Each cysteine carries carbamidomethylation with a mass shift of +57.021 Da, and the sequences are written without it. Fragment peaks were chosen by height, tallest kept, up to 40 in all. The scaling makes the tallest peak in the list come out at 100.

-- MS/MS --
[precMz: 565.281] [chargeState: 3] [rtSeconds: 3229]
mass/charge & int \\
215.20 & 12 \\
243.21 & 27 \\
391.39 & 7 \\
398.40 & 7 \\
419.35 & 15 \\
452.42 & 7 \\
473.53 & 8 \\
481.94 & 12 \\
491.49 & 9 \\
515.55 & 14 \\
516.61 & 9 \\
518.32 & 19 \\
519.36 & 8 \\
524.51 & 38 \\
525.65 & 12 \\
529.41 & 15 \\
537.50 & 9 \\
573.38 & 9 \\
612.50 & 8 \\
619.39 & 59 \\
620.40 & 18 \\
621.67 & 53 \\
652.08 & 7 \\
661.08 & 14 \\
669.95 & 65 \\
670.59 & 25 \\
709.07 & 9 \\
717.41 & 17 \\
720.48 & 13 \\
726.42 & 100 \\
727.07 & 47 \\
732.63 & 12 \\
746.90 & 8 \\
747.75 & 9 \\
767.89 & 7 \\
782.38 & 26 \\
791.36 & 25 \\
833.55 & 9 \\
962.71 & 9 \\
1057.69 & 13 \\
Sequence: LELPHENELTVS(+27.99)ER
Chance of being right: 0.85
Monoisotopic mass: 1692.8319 Da
Explained intensity: 60%
Backbone bonds with an ion: 9 of 13
Protein: Period circadian protein (per, P07663)
Location: 574-587
Observed mass: 1692.821 Da
Residues whose order the peaks leave open: H5-N7, S12-R14
Fragment assignments:
- 215.20: a2+
- 243.21: b2+
- 419.35: y3+
- 481.94: b8++
- 518.32: y4+
- 519.36: y4+ 13C
- 529.41: b9-H2O++
- 612.50: y10-H2O++
- 619.39: y5+
- 620.40: y5+ 13C
- 621.67: y10++
- 661.08: y11-H2O++
- 669.95: y11++
- 717.41: y12-H2O++
- 726.42: y12++
- 791.36: y13++
- 833.55: b7+

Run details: Species: Drosophila melanogaster. Sample details: strain: S2; material: cells, immunoprecipitated gel band. Cleaved with trypsin. Mass spectrometer: LTQ Orbitrap Elite. Fragmentation method: CID. Fragment masses are of low resolution, good to about 0.5 m/z.